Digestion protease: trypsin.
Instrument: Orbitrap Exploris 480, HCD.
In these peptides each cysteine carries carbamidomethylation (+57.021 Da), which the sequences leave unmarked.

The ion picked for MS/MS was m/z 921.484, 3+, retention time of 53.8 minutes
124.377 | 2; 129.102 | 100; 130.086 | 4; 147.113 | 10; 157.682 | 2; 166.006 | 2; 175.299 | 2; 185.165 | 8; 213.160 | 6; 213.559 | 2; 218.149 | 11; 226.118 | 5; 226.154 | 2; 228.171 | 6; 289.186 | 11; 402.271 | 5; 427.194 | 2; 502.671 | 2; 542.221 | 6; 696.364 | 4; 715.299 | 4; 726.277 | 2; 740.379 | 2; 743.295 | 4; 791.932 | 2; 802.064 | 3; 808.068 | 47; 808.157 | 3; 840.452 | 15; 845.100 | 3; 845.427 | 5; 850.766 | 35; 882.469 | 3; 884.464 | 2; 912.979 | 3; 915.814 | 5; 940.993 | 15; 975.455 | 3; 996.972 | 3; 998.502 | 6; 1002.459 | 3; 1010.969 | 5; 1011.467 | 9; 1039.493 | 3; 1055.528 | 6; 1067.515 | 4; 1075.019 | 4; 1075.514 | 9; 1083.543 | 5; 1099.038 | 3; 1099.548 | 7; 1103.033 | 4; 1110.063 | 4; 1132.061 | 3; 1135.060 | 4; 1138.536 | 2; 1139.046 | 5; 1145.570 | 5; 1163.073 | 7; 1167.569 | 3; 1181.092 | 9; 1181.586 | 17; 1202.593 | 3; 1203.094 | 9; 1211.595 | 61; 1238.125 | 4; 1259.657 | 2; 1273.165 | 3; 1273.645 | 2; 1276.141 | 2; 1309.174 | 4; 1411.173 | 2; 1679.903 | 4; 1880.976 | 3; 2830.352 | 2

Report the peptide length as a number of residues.
Residues: 31.

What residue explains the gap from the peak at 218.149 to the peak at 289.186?
The spacing of 71.037 matches alanine (A), whose residue mass is 71.037.

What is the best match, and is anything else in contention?
LVKPGASNN(deam)GGSPPCVVRGGAGGAGAALAAK (0.98)

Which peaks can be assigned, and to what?
129.102: y1-H2O; 1211.595: y28++; 808.068: y28+++; 850.766: y29+++; 1181.586: b27++ 13C; 840.452: y19++; 940.993: y22++; 218.149: y2; 289.186: y3; 147.113: y1; 1181.092: b27++; 1203.094: y28-NH3++; 185.165: a2; 1099.548: y25++ 13C; 1163.073: y27++; 1055.528: y24++; 213.160: b2; 542.221: internal-PGASNN(deam); 998.502: y23++; 1145.570: b26++; 226.118: internal-PGA; 1083.543: b12; 915.814: precursor-NH3+++; 402.271: y4; 130.086: y1-NH3; 1679.903: y19; 1110.063: b25++; 882.469: b9; 1099.038: y25++; 1880.976: y22; 1202.593: y28-H2O++; 427.194: internal-PGASN; 791.932: y18++